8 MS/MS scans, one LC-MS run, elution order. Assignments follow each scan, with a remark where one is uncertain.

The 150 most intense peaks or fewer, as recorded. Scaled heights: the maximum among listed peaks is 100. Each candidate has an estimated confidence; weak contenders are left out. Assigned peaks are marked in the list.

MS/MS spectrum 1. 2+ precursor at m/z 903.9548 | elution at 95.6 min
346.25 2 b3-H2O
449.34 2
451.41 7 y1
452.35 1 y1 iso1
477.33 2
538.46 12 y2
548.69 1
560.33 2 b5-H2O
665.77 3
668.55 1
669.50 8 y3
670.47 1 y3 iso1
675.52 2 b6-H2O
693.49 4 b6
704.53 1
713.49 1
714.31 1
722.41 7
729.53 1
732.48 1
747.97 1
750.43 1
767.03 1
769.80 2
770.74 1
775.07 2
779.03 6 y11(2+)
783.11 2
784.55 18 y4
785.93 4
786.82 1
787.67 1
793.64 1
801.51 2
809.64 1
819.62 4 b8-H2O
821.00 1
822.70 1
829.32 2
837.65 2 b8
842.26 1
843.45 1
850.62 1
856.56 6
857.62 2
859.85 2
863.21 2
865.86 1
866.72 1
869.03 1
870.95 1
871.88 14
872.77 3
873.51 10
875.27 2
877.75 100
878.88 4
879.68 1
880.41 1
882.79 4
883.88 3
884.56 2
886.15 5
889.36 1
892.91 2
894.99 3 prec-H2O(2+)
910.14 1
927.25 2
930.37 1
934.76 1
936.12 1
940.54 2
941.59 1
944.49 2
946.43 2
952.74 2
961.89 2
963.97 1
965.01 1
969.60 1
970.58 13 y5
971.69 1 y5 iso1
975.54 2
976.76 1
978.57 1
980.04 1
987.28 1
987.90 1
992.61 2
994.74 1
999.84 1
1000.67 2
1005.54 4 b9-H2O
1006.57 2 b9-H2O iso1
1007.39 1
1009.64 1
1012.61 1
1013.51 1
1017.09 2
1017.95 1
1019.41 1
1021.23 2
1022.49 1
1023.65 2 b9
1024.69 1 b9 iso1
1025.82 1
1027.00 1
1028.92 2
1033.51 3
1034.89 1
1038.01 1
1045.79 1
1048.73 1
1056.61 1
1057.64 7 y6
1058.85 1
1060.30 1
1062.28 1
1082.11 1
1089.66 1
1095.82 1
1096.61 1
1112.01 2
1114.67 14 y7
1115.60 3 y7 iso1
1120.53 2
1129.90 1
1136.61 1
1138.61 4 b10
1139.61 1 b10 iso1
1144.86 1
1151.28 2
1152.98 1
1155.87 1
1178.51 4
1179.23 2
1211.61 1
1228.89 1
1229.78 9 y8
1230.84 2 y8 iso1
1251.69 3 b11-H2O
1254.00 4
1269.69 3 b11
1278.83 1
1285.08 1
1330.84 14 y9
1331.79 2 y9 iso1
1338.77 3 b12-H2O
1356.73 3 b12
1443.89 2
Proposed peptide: YSLLTDGSWDMSK(+304.21)
Confidence: almost certain

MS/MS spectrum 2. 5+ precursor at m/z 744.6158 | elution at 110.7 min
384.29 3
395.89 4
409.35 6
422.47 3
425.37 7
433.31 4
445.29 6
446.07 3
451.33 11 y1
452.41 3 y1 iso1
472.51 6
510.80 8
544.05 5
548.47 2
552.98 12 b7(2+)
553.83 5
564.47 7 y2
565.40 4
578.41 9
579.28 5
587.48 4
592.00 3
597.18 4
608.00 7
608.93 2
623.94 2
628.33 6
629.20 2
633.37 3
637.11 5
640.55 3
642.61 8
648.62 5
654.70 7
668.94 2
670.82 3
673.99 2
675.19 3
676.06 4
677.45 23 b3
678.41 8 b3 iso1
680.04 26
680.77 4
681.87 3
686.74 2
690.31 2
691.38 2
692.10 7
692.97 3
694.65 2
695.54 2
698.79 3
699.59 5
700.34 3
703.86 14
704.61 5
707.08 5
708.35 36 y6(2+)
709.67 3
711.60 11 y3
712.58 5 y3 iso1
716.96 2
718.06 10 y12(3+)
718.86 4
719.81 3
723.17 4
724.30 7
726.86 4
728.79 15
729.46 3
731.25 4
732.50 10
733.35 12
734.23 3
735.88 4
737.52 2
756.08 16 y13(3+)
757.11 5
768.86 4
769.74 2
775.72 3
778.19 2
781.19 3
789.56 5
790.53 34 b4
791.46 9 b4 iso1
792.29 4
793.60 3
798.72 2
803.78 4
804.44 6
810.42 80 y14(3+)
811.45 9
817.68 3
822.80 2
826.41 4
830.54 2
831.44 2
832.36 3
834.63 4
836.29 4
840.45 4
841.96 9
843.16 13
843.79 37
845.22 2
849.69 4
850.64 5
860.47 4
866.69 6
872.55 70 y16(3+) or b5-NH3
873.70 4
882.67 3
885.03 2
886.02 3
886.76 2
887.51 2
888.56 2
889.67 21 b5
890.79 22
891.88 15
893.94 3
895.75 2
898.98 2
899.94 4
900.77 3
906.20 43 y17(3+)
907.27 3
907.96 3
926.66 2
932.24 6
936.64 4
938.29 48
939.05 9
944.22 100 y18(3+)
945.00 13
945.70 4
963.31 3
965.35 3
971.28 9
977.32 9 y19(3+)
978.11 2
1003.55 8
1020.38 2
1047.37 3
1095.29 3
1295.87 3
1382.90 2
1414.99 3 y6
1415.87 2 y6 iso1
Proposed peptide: (+304.21)-QEDLVNTSVYNILHEEDRK(+304.21)DFLK(+304.21) with an M+1 precursor
Confidence: almost certain

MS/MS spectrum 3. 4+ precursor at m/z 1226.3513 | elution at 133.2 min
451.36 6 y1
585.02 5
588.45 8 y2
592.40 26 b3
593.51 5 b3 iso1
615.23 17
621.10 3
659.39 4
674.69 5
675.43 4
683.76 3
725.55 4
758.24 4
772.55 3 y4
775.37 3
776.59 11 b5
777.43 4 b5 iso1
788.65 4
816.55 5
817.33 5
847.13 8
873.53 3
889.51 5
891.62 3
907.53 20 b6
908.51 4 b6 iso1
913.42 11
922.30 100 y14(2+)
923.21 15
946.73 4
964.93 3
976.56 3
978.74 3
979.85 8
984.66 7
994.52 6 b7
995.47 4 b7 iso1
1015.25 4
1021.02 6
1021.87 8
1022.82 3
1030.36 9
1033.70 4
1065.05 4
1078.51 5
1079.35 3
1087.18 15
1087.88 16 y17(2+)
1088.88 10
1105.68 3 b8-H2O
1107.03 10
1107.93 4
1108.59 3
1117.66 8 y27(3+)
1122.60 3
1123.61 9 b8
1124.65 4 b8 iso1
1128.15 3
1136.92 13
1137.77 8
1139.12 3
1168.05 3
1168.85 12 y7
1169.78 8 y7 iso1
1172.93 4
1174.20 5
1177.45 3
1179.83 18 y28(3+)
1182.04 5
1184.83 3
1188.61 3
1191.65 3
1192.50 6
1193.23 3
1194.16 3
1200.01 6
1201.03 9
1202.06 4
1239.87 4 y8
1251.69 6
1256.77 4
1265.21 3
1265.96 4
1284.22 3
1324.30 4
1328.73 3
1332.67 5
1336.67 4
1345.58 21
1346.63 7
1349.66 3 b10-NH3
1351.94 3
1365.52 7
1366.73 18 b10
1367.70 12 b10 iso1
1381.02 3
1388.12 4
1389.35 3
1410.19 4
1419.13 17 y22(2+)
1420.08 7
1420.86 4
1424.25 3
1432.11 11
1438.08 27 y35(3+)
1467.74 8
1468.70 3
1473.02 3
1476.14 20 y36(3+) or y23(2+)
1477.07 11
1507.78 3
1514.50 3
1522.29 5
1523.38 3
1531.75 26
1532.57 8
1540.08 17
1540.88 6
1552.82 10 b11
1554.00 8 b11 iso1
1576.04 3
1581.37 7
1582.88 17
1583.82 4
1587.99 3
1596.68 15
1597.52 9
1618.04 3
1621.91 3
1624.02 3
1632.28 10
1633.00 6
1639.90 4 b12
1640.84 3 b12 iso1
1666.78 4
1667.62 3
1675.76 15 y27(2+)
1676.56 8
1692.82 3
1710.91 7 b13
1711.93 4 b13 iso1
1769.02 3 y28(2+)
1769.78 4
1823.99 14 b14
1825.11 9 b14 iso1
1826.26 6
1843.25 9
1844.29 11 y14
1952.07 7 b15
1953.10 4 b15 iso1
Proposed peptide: (+304.21)-ATDPSMSEQDWSAIQNFC(+57.02)EQVNTDPN(+0.98)GPTHAPWLLAHK(+304.21)
Confidence: more likely than not
Other contenders: (+304.21)-ATDPSMSEQDWSAIQNFC(+57.02)EQVN(+0.98)TDPNGPTHAPWLLAHK(+304.21) - less likely

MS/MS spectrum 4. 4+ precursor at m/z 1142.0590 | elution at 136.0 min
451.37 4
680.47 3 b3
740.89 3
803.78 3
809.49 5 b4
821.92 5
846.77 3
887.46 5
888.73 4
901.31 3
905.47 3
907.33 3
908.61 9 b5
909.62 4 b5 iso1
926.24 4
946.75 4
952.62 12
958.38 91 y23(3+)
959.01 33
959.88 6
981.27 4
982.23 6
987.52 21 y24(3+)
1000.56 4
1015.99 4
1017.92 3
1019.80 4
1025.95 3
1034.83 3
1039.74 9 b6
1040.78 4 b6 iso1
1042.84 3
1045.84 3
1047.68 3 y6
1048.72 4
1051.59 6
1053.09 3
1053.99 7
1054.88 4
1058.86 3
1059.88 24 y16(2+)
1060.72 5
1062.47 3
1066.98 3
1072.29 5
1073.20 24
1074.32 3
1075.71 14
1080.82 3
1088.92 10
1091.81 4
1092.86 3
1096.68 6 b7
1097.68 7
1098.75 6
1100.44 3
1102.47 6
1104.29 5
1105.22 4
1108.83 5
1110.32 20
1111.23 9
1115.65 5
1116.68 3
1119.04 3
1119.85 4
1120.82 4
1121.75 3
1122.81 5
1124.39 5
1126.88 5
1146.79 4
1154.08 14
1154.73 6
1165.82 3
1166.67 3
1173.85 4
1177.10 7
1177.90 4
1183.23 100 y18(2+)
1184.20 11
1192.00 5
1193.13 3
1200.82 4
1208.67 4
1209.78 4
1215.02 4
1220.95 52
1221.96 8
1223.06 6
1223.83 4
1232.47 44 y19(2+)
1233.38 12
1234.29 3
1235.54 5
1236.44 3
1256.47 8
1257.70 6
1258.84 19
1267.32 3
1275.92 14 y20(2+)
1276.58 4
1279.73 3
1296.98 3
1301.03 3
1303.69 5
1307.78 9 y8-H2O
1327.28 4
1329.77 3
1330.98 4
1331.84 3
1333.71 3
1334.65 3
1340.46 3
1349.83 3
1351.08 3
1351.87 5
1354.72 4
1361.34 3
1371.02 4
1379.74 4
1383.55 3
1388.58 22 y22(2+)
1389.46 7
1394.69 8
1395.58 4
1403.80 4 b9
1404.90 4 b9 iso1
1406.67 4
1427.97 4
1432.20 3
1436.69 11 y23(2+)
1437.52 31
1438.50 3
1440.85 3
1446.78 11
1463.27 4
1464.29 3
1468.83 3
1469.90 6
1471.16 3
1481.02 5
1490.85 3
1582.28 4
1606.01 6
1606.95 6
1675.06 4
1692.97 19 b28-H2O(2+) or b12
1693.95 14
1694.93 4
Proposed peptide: (+304.21)-IFDEVMGC(+57.02)FSDSPPQSPTFPEAGHTSLYDEDK(+304.21)VPR with an M+1 precursor
Confidence: more likely than not

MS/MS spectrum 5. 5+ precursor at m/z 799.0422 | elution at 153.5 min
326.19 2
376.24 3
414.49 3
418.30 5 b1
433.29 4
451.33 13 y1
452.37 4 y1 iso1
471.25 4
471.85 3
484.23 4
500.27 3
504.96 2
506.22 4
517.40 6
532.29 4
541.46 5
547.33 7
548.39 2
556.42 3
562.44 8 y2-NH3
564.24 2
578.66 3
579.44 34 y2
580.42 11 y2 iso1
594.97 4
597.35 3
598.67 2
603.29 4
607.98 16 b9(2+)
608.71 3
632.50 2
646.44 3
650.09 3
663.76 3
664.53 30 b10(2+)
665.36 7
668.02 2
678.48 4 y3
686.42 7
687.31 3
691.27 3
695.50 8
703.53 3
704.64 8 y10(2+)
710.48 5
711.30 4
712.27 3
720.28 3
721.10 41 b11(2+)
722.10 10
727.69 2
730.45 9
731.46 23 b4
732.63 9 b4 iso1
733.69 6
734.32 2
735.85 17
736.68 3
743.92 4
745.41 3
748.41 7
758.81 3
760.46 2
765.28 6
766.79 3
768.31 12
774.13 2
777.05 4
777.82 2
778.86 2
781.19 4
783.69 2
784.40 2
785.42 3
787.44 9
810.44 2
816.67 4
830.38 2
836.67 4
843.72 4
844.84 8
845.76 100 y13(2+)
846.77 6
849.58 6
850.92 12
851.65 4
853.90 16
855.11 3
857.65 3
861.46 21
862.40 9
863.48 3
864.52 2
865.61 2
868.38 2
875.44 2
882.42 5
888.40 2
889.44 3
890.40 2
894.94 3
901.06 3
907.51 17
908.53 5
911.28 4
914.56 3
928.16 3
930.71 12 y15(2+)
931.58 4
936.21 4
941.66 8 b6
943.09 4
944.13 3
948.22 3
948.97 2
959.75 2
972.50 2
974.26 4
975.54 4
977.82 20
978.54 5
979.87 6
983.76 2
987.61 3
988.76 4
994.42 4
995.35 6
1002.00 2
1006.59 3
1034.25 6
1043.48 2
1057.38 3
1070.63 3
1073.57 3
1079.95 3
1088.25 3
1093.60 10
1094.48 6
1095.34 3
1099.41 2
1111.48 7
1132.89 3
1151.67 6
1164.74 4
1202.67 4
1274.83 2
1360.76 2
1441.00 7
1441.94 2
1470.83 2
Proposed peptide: (+304.21)-LQGQPISADLLPSTYIEGLPQGPTTAEETVQK(+304.21) with an M+1 precursor
Confidence: highly likely

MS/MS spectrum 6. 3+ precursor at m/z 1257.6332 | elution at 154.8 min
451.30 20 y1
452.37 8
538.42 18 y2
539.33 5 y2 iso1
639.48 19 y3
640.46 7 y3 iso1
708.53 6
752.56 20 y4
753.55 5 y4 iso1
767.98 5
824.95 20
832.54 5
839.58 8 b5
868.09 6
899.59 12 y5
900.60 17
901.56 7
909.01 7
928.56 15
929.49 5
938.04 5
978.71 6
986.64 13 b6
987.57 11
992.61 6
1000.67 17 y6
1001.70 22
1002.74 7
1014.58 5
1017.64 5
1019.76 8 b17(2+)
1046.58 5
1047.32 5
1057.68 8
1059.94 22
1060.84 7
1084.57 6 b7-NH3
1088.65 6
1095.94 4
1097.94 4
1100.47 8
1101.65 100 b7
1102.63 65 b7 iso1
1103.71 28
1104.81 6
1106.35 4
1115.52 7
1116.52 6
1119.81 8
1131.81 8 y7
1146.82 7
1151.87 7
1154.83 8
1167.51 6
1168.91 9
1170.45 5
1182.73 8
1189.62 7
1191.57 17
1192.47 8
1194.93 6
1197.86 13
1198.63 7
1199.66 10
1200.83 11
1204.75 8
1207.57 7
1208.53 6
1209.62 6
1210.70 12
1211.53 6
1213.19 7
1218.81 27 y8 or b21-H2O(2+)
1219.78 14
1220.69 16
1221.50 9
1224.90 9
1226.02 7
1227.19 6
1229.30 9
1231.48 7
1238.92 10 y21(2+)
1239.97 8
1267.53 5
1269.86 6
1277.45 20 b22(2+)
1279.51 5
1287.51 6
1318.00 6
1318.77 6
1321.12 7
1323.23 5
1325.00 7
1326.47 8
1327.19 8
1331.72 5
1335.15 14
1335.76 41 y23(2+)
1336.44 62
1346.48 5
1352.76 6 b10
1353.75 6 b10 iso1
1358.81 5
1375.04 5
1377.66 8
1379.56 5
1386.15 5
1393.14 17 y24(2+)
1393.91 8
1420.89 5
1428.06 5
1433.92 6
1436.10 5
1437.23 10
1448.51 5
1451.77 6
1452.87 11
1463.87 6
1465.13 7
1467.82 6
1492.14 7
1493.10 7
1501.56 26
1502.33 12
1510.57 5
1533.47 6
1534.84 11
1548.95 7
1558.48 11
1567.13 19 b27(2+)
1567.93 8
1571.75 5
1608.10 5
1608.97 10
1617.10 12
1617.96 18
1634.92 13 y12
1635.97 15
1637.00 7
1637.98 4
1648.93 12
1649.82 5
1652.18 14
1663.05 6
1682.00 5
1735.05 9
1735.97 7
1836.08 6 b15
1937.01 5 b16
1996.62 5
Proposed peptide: (+304.21)-FGNSEFDPPGPN(+0.98)VATTTVSDDVSMTFITSK(+304.21)
Confidence: about even
Other contenders: (+304.21)-FGN(+0.98)SEFDPPGPNVATTTVSDDVSMTFITSK(+304.21) - less likely
Same sequence; the site is what is uncertain.

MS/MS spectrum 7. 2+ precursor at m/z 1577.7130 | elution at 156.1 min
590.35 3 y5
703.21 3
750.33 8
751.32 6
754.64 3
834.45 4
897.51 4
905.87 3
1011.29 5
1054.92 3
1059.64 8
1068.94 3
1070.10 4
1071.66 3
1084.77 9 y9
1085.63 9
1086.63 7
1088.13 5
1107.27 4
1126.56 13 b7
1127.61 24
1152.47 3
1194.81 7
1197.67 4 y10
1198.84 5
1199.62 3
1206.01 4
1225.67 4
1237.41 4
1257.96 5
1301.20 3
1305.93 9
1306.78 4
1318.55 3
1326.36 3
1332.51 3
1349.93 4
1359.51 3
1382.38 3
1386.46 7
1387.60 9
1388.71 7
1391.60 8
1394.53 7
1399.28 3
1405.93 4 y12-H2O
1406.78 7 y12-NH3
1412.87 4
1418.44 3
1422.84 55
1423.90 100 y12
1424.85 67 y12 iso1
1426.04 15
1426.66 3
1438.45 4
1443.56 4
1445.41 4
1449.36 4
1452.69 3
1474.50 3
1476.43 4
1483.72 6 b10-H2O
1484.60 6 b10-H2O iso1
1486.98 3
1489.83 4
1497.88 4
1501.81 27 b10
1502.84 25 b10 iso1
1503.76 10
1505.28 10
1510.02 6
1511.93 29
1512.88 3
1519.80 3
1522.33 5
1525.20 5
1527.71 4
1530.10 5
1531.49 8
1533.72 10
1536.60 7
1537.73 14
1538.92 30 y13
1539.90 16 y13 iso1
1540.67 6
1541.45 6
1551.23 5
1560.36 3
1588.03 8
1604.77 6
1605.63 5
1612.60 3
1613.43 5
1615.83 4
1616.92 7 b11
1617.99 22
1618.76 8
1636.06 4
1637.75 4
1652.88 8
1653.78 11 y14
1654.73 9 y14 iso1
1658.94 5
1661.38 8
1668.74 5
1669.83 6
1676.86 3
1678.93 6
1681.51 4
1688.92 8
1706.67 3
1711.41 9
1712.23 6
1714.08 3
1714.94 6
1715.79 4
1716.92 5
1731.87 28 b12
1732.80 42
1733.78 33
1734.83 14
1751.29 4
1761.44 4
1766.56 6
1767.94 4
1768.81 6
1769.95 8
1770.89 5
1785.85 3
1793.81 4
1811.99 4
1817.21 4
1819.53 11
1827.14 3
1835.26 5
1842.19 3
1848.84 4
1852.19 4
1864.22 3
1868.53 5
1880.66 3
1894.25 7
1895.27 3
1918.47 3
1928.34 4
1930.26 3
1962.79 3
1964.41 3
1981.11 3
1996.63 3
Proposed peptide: (+304.21)-TQTDFNDMEDDDPQ(+0.98)ISYMISAWAR
Confidence: more likely than not
Other contenders: (+304.21)-TQTDFNDMEDDDPQISYMISAWAR with an M+1 precursor - less likely
Deamidation and a 13C precursor both add about 1 Da.

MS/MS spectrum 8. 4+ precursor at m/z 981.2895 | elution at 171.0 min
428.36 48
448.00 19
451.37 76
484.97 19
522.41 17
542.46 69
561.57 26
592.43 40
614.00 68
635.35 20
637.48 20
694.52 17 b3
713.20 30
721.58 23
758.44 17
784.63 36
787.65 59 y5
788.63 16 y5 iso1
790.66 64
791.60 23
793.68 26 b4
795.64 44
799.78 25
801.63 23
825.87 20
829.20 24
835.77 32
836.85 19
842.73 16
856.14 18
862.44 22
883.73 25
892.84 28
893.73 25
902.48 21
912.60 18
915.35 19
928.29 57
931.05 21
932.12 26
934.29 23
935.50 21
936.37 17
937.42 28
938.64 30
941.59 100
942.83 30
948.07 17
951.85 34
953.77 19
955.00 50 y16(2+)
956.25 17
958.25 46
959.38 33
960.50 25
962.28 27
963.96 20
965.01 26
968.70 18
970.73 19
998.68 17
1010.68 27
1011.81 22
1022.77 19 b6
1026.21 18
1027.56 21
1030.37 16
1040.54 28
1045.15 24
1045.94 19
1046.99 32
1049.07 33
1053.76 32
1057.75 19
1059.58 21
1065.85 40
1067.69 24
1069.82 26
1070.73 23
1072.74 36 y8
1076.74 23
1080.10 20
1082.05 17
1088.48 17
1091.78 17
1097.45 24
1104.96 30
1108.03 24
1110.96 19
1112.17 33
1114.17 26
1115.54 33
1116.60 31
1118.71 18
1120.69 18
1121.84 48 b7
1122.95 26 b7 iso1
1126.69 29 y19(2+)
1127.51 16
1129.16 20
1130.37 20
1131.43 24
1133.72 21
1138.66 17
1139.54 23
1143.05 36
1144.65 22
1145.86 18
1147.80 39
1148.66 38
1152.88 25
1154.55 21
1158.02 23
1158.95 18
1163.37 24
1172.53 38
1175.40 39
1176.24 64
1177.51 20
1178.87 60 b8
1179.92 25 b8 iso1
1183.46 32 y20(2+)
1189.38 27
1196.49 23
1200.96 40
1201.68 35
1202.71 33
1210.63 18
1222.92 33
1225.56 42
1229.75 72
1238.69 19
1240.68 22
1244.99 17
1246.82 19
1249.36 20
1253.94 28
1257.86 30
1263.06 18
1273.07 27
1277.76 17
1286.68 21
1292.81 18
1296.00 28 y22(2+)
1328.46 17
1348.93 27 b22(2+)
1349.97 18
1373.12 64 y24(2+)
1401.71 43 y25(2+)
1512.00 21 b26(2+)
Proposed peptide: (+304.21)-YIIVTQVGPGPQILDDPC(+47.98)AHLLGPDGLPK(+304.21)PAA
Confidence: more likely than not

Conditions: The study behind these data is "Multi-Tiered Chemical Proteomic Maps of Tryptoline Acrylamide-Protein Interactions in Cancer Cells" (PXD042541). The sample under study is from Homo sapiens. Sample details: strain: Ramos; material: cells. The peptides result from digestion with trypsin. The data were collected using CID fragmentation. Low-resolution MS/MS; allow 0.5 m/z on fragment masses.